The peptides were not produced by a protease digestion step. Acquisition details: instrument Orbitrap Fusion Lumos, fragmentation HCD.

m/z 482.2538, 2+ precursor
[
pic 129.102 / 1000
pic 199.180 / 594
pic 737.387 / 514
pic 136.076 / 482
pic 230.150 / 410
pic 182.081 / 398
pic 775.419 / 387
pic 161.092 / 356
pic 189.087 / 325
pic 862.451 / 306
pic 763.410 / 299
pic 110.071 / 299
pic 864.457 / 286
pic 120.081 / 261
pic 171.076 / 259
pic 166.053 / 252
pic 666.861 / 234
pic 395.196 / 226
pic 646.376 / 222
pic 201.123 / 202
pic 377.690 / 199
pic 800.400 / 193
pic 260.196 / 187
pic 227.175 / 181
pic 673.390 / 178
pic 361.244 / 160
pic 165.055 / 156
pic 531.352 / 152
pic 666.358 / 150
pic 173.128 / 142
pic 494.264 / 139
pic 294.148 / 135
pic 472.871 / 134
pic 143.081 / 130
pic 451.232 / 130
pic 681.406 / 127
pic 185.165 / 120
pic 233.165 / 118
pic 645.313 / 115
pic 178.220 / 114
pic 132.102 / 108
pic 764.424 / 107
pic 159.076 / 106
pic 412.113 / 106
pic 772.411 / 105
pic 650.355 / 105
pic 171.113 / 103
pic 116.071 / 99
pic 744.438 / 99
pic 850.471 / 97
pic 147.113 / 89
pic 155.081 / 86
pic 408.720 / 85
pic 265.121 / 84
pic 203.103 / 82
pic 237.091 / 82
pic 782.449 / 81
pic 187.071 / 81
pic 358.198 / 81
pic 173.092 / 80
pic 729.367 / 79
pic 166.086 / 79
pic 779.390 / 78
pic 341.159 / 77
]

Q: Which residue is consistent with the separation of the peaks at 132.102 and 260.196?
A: Delta = 128.094; match: lysine (K) (residue mass 128.095).

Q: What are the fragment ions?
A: 132.102 y1 +I | 260.196 y2 +K | 361.244 y3 +T | 531.352 y5 +GI | 646.376 y6 +D | 775.419 y7 +E | 862.451 y8 +S | 189.087 b2 +TS | 171.076 b2-H2O | 161.092 a2

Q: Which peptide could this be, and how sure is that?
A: TSEDGITKI
Conf.: 99%
Other contenders: -
Likely co-fragmented peptide: ILSGVVTKM(ox) (2+), giving 166.053 y1 | 227.175 b2 | 294.148 y2 | 395.196 y3 | 494.264 y4 | 650.355 y6 | 737.387 y7 | 850.471 y8